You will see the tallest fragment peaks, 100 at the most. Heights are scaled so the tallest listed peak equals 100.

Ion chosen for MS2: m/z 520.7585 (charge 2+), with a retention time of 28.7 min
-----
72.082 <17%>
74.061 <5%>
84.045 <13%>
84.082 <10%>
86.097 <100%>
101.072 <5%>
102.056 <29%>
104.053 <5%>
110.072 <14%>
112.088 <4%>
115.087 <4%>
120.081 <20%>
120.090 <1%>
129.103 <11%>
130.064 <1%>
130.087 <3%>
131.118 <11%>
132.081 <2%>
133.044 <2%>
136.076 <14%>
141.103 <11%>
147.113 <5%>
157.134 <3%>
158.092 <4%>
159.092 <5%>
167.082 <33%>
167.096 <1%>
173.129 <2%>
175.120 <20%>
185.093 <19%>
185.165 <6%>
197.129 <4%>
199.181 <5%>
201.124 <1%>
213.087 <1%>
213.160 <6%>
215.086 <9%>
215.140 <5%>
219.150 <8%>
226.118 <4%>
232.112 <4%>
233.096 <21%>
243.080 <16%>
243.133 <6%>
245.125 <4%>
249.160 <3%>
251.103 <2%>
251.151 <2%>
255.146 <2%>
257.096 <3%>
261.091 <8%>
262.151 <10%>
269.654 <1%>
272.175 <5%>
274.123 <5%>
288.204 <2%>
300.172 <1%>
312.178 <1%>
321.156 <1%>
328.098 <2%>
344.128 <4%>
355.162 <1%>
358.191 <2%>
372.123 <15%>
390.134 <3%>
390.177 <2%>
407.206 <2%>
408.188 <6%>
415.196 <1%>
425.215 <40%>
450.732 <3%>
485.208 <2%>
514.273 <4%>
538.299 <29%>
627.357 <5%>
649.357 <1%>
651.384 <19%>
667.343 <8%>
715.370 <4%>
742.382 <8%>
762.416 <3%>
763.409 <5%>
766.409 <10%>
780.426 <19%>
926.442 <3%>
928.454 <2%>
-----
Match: EMELIYSR (prob. 99%)
Chemical formula: C45H73N11O15S
Calculated monoisotopic mass: 1039.5008 Da
Error: +1.6 ppm
Bond coverage: 6 of 7
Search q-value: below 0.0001
Organism: Mus musculus
Order taken from the database: E1-M2
Fragment annotation: 84.045 = imm(E-H2O), 86.097 = imm(L/I), 102.056 = a1+, 104.053 = imm(M), 112.088 = imm(R-NH3), 136.076 = imm(Y), 158.092 = y1-NH3+, 175.120 = y1+, 215.140 = int. EL-CO, 233.096 = a2+, 243.080 = b2-H2O+, 243.133 = int. EL, 245.125 = y2-NH3+, 251.103 = int. YS, 261.091 = b2+, 262.151 = y2+, 269.654 = y4++, 372.123 = b3-H2O+, 390.134 = b3+, 407.206 = y3-H2O+, 408.188 = y3-NH3+, 425.215 = y3+, 485.208 = b4-H2O+, 538.299 = y4+, 651.384 = y5+, 762.416 = y6-H2O+, 780.426 = y6+

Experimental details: The origin of the sample is Mus musculus. Recorded for this sample: strain: GAN-KP gastric cancer cells; material: extracellular vesicles from conditioned medium. The protein sample was treated with trypsin for digestion. Run on Q Exactive.